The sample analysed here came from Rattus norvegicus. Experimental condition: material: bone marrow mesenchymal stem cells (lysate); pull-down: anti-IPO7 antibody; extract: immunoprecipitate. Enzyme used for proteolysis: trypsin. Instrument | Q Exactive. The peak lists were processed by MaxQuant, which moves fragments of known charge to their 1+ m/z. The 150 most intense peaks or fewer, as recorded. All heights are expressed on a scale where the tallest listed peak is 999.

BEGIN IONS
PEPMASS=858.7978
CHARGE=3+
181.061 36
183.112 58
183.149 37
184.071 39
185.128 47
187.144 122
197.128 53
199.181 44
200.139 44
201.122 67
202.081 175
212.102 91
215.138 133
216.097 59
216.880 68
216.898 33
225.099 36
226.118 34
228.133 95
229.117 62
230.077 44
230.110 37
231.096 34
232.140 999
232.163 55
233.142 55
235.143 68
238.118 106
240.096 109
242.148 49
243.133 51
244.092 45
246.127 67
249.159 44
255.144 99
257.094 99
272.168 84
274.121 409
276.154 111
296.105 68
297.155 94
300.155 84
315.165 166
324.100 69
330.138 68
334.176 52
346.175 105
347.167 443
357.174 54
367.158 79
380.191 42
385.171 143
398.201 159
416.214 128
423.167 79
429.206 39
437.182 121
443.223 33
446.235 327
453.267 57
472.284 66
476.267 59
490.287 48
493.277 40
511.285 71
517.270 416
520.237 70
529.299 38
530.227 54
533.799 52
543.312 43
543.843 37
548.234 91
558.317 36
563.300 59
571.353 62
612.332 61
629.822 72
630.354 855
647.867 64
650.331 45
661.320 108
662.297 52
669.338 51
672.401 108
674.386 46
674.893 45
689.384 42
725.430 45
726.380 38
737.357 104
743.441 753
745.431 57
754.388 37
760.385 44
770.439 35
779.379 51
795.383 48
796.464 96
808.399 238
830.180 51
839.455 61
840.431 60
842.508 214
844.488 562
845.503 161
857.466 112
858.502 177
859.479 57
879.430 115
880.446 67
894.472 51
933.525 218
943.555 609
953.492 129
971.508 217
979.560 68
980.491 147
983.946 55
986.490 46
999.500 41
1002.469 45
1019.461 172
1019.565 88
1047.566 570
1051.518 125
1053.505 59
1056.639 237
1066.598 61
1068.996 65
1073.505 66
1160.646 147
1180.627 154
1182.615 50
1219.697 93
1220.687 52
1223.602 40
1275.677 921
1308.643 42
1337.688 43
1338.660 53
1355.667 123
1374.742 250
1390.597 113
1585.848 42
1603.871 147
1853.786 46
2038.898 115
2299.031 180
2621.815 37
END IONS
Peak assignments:
y2 +GR 232.140
y3 +N[Deamidated] 347.167
y4 +V 446.235
y5 +A 517.270
y7 +II 743.441
y8 +T 844.488
y9 +V 943.555
y9^2 472.284
y10 +I 1056.639
y11 +Y 1219.697
y15 1603.871
b2 +NS 202.081
b3 +I 315.165
b4 +T 416.214
b5 +L 529.299
b6 +T 630.354
b9 +NLN 971.508
b13 1355.667
y3-NH3 330.138
y4-NH3 429.206
y15-H2O 1585.848
b2-H2O 184.071
b3-H2O 297.155
b4-H2O 398.201
b5-H2O 511.285
b6-H2O 612.332
b7-H2O 726.380
b8-H2O 839.455
b8-NH3 840.431
b9-H2O 953.492
b13-H2O 1337.688
b13-NH3 1338.660
internal SI-H2O 183.112
internal IA 185.128
internal IT-CO 187.144
internal IT-H2O 197.128
internal NL-CO 200.139
internal SI 201.122
internal NP 212.102
internal IT 215.138
internal TN 216.097
internal NL 228.133
internal TE 231.096
internal PGTE 385.171
internal TNLN 443.223
internal PGTEY 548.234
internal PGTEYI 661.320
y2 isotope 233.142
Rank 1: NSITLTNLNPGTEYIVTIIAVN[Deamidated]GR (confident, 99%)
Mods: deamidation on N22; Matched intensity: 47%; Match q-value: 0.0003; Protein: Fibronectin (Fn1, P04937); Residues: 1501-1524; Observed mass: 2573.372 Da; Order taken from the database: N1-S2, N7-N9, P10-E13, G23-R24